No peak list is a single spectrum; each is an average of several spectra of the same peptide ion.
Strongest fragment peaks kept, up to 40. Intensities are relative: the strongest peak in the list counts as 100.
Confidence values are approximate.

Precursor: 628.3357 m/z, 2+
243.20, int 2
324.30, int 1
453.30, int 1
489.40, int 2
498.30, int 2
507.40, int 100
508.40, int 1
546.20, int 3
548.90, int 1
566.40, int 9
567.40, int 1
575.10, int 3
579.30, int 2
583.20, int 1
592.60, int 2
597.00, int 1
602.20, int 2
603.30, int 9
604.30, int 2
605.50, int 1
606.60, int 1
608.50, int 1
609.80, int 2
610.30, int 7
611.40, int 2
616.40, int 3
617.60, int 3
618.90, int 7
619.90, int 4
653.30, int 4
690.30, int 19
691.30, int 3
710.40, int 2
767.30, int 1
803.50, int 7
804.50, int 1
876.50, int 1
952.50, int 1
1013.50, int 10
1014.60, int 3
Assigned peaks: 489.40 y4; 498.30 y10-H2O 2+; 507.40 y10 2+; 546.20 y5; 566.40 b5; 567.40 b5 13C; 603.30 y6; 604.30 y6 13C; 653.30 b6; 690.30 y7; 691.30 y7 13C; 803.50 y8; 804.50 y8 13C; 1013.50 y10; 1014.60 y10 13C
Call: LEPLISGGGQER (confident)
Modified residues: none; Bonds covered: 6 of 11; Species: Schizosaccharomyces pombe; Residues whose order the peaks leave open: L1-E2, P3-L4, G9-R12

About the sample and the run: The specimen is from Schizosaccharomyces pombe. Acquired with CID fragmentation. Fragment m/z values are accurate only to about 0.5.